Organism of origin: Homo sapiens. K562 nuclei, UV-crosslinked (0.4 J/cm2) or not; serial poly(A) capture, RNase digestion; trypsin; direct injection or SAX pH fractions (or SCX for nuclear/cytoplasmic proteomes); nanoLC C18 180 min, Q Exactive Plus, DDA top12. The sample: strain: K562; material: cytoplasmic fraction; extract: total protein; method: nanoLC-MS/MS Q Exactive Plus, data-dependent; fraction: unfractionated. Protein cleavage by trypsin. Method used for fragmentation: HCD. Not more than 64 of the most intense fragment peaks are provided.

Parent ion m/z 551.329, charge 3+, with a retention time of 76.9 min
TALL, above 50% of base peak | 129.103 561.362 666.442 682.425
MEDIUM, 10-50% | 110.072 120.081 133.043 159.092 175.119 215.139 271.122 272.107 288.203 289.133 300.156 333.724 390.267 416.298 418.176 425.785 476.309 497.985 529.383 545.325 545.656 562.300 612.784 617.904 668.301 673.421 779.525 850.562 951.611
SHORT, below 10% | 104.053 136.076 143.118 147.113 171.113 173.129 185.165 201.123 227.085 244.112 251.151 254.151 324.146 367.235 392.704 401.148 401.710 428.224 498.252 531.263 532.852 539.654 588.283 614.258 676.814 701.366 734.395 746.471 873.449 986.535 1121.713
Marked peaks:
175.119  y1
288.203  y2
416.298  y3
529.383  y4
666.442  y5
333.724  y5(2+)
779.525  y6
390.267  y6(2+)
850.562  y7
425.785  y7(2+)
951.611  y8
476.309  y8(2+)
532.852  y9(2+)
1121.713  y10
561.362  y10(2+)
617.904  y11(2+)
682.425  y12(2+)
746.471  y13(2+)
497.985  y13(3+)
289.133  b2
418.176  b3
531.263  b4
588.283  b5
701.366  b6
401.710  b7(2+)
873.449  b8
986.535  b9
562.300  b10(2+)
673.421  y12-H2O(2+)
271.122  b2-H2O
272.107  b2-NH3
401.148  b3-NH3
392.704  b7-H2O(2+)
428.224  b8-H2O(2+)
133.043  a1
545.325  precursor-H2O(3+)
545.656  precursor-NH3(3+)
143.118  internal LG-CO
171.113  internal LG
215.139  internal IT
251.151  internal LH
300.156  internal ELG
110.072  imm H
Candidate peptides:
  C[+57.0215]KELGITALHIKLR (confidence 99%)
Modifications: carbamidomethylation on C1; Elemental formula: C73H130N22O19S; Share of listed intensity explained: 79%; Backbone bonds with an ion: 13 of 13; Protein's organism: Homo sapiens; Stretches of unproven order: none